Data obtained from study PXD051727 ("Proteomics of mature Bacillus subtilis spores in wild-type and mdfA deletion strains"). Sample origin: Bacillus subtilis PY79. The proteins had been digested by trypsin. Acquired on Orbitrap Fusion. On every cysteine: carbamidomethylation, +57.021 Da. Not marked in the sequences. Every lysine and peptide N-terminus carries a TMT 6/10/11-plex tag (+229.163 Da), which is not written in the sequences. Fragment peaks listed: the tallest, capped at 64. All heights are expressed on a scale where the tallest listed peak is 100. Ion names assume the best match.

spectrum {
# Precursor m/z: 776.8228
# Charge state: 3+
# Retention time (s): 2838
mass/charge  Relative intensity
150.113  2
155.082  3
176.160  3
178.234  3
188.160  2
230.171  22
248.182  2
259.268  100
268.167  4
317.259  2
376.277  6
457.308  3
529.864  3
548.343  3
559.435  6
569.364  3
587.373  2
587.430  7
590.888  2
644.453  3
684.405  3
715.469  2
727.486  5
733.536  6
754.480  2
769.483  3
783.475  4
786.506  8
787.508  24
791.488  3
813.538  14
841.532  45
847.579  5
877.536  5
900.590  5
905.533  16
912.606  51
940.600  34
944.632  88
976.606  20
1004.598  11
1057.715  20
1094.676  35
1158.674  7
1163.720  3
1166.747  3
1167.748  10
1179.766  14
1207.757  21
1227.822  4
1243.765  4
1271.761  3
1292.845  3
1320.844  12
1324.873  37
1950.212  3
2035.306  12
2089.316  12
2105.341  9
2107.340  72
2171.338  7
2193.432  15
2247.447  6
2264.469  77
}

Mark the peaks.
y1 +K 376.277, y2 +K 733.536, y3 +N 847.579, y4 +P 944.632, y5 +L 1057.715, y7 +GI 1227.822, y8 +P 1324.873, b1 +K 587.430, b2 +G 644.453, b3 +M[+15.9949] 791.488, b4 +N 905.533, b5 +V 1004.598, b7 +PG 1158.674, b8 +I 1271.761, b3-CH4SO 727.486, b4-CH4SO 841.532, b5-CH4SO 940.600, b7-CH4SO 1094.676, b8-CH4SO 1207.757, b9-CH4SO 1320.844, b9-NH3 2+ 684.405, a1 559.435, a4 877.536, a5 976.606, a8 1243.765, PGI internal 268.167, PNK internal 569.364, intact tag 230.171

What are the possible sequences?
KGM[+15.9949]NVPGILPNKK, confident

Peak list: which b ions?
b1, b2, b3, b4, b5, b7 and b8.

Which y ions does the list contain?
y1, y2, y3, y4, y5, y7 and y8.